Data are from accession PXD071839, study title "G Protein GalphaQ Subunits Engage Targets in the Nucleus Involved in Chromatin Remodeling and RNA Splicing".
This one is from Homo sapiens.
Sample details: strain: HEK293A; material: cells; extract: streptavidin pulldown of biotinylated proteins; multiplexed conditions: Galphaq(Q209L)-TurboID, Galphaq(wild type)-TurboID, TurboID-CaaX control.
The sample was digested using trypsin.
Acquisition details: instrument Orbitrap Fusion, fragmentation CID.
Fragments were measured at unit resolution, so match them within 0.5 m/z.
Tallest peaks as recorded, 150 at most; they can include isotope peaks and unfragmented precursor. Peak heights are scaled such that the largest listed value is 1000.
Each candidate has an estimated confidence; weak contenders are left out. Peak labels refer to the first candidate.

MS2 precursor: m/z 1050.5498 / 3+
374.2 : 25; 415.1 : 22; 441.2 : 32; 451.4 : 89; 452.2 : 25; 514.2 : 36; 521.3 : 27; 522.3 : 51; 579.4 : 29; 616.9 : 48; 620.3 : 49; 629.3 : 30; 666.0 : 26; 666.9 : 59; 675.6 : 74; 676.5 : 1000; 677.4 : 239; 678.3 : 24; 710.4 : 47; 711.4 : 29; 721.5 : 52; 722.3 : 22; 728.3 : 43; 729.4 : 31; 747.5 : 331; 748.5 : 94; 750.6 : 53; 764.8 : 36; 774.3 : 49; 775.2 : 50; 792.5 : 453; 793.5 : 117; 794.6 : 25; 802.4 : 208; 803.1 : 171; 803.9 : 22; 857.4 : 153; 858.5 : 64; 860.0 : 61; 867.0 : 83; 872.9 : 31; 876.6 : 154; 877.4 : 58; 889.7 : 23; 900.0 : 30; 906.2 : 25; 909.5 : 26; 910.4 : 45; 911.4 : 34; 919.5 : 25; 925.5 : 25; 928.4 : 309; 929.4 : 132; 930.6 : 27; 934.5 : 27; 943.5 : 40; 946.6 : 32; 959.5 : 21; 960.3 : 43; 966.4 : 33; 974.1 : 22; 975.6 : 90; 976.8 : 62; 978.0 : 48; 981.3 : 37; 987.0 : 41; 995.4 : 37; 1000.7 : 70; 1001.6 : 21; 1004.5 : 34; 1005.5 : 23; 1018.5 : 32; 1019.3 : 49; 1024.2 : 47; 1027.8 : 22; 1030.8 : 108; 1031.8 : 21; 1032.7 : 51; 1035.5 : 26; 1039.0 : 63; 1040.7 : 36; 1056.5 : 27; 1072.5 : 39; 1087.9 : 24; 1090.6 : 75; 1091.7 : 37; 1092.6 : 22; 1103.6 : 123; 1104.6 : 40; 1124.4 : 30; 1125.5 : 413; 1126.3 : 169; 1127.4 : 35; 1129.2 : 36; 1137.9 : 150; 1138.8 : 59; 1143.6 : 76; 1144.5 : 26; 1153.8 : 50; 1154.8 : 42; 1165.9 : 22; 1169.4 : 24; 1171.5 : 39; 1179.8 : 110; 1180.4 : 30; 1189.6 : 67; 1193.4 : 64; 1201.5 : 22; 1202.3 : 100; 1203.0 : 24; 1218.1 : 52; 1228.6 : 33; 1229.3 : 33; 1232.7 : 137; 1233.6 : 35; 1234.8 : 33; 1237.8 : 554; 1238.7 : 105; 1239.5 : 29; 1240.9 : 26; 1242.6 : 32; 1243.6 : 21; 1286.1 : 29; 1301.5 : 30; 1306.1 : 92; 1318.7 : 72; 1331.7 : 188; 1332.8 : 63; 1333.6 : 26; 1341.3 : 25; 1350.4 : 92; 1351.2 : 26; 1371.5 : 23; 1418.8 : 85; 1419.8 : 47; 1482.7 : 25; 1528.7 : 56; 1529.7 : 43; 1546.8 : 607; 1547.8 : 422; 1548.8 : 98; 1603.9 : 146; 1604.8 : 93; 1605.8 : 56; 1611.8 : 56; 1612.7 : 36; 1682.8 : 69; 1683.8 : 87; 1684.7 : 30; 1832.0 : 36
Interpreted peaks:
| m/z | ion |
|---|---|
| 451.4 | y1 |
| 452.2 | y1+i |
| 521.3 | b2 |
| 522.3 | y2 |
| 579.4 | y3 |
| 620.3 | b3 |
| 676.5 | y4 |
| 677.4 | y4+i |
| 721.5 | b4 |
| 722.3 | b4+i |
| 747.5 | y5 |
| 748.5 | y5+i |
| 792.5 | b5 |
| 793.5 | b5+i |
| 802.4 | y13(2+) |
| 876.6 | y6 |
| 877.4 | y6+i |
| 959.5 | y16(2+) |
| 975.6 | y7 |
| 1030.8 | b17(2+) |
| 1090.6 | y8 |
| 1091.7 | y8+i |
| 1103.6 | b8 |
| 1104.6 | b8+i |
| 1137.9 | b19(2+) |
| 1179.8 | y20(2+) |
| 1189.6 | y9 |
| 1202.3 | b20(2+) |
| 1232.7 | b9 |
| 1233.6 | b9+i |
| 1237.8 | b21(2+) |
| 1318.7 | y10 |
| 1331.7 | b10 |
| 1332.8 | b10+i |
| 1350.4 | b24(2+) |
| 1418.8 | b11 |
| 1419.8 | b11+i |
| 1546.8 | b12 |
| 1547.8 | b12+i |
| 1603.9 | y13 |
| 1604.8 | y13+i |
| 1832.0 | b15 |
Assignment: (+304.21)-TDVTAPDVEVSQPGMEVDVEAPGAK(+304.21) (confident)
PTMs: a TMTpro tag on the N-terminus and a TMTpro tag on K25; Molecular formula: C123[13C]14H223N29[15N]4O48S; Theoretical neutral mass: 3148.6095 Da; Explained intensity: 55%; Backbone bonds with an ion: 19 of 24; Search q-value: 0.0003; Protein match: Protein AHNAK2 (AHNAK2, Q8IVF2); Location: 3095-3119; Protein's organism: Homo sapiens; Residues whose order the peaks leave open: T1-D2, P6-V8, P13-M15